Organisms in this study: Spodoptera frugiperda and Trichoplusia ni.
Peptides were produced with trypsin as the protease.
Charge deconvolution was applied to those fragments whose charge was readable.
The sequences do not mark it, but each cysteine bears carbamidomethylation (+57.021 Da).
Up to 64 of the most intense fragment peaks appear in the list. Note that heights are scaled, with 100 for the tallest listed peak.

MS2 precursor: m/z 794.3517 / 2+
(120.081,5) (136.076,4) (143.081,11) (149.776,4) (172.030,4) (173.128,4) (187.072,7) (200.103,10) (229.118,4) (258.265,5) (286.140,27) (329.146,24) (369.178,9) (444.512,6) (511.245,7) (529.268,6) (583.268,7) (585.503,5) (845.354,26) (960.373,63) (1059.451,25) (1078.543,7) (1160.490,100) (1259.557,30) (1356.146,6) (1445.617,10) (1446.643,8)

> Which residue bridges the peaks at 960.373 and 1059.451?
The spacing of 99.078 matches valine (V), whose residue mass is 99.068.

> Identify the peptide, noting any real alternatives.
* (+43.01)-VGEVTVDMMYGGMR, probability 85%

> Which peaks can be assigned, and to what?
y10 at 1160.49 | y8 at 960.37 | y11 at 1259.56 | internal GEV at 286.14 | y7 at 845.35 | y9 at 1059.45 | b3 at 329.15 | b1 at 143.08 | y13 at 1445.62 | b2 at 200.10 | y5 at 583.27 | internal GE at 187.07 | b5-18 at 511.25 | b5 at 529.27 | internal EV at 229.12 | immonium Y at 136.08

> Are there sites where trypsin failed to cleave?
No, none.